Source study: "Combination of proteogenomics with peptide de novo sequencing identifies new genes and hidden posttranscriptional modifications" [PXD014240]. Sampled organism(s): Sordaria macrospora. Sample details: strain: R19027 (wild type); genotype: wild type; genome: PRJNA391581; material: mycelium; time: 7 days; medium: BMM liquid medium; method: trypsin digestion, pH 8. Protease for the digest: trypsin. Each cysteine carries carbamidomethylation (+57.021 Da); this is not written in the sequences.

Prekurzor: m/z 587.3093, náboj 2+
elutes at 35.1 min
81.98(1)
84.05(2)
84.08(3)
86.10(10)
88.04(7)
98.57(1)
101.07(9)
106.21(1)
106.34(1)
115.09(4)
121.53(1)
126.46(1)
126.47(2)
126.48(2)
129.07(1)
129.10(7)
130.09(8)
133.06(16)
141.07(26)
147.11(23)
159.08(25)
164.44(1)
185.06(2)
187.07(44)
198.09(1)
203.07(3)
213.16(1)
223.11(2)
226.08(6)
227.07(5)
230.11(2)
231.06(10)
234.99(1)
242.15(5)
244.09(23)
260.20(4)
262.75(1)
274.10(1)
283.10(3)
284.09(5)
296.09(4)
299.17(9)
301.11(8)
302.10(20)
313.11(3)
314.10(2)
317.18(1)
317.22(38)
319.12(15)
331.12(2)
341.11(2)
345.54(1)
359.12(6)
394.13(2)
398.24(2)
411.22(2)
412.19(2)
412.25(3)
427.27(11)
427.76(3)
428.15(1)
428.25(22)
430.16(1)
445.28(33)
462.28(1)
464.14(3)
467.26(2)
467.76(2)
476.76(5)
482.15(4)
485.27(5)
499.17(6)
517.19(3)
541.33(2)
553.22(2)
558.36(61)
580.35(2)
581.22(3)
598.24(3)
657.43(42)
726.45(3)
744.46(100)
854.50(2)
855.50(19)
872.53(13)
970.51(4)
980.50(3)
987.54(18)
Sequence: ADDQSVIQGLK
Match confidence: almost certain, 99%
Not ruled out: none close
Elemental formula: C49H84N14O19
Monoisotopic mass: 1172.6037 Da
Precursor error: +0.3 ppm
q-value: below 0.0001
Taxon: Sordaria macrospora
Neutral mass: 1172.604 Da
Labelled peaks:
147.11: y1
260.20: y2
317.22: y3
445.28: y4
558.36: y5
657.43: y6
744.46: y7
987.54: y9
187.07: b2
302.10: b3
430.16: b4
517.19: b5
129.10: y1-H2O
130.09: y1-NH3
427.27: y4-H2O
428.25: y4-NH3
541.33: y5-NH3
726.45: y7-H2O
855.50: y8-NH3
427.76: y8-H2O(2+)
485.27: y9-H2O(2+)
284.09: b3-H2O
499.17: b5-H2O
598.24: b6-H2O
159.08: a2
274.10: a3
203.07: int(DD-CO)
213.16: int(VI)
231.06: int(DD)
242.15: int(IQ)
244.09: int(DQ)
299.17: int(IQG)
313.11: int(DQS-H2O)
331.12: int(DQS)
359.12: int(DDQ)
398.24: int(VIQG)
412.25: int(IQGL)
84.05: Q-NH3 immonium
84.08: K-NH3 immonium
86.10: L/I immonium
88.04: D immonium
101.07: Q immonium